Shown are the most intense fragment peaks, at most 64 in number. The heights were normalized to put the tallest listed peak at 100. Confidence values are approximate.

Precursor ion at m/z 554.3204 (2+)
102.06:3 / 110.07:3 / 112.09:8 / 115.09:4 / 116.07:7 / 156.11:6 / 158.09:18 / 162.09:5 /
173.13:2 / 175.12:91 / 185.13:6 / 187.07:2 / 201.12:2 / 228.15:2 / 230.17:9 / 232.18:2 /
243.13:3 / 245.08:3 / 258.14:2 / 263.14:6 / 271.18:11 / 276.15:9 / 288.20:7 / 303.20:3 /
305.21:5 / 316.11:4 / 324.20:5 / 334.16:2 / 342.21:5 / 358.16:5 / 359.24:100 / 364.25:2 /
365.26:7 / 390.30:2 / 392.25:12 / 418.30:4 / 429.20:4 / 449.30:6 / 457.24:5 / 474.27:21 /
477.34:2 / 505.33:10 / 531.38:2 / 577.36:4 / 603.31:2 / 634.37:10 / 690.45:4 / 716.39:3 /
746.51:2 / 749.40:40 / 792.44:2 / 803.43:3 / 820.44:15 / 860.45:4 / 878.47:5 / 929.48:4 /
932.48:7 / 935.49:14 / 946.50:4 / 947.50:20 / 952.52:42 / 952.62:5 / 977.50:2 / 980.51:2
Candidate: [TMTpro]-SLEDALR (very strong)
Modified residues: a TMTpro tag on the N-terminus
Elemental formula: C41[13C]7H83N11[15N]2O16
Calculated mass: 1106.6256 Da
Precursor mass error: +0.6 ppm
Bond coverage: 6 of 6
Protein match: MICOS complex subunit MIC60 (IMMT, Q16891)
Location: 223-229
Species: Homo sapiens
Neutral mass: 1106.626 Da
Matched peaks: 175.12 -> y1; 288.20 -> y2; 359.24 -> y3; 474.27 -> y4; 603.31 -> y5; 716.39 -> y6; 392.25 -> b1; 505.33 -> b2; 634.37 -> b3; 749.40 -> b4; 820.44 -> b5; 158.09 -> y1-NH3; 271.18 -> y2-NH3; 342.21 -> y3-NH3; 457.24 -> y4-NH3; 364.25 -> a1; 477.34 -> a2; 792.44 -> a5; 185.13 -> internal AL; 187.07 -> internal DA; 243.13 -> internal LE; 245.08 -> internal ED; 316.11 -> internal EDA; 358.16 -> internal LED; 429.20 -> internal LEDA; 102.06 -> imm E; 112.09 -> imm R-NH3; 305.21 -> intact tag

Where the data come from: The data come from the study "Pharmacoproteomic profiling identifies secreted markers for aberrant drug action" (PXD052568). Taxonomy: Homo sapiens. Conditions of this sample: strain: HepaRG. Enzyme: trypsin.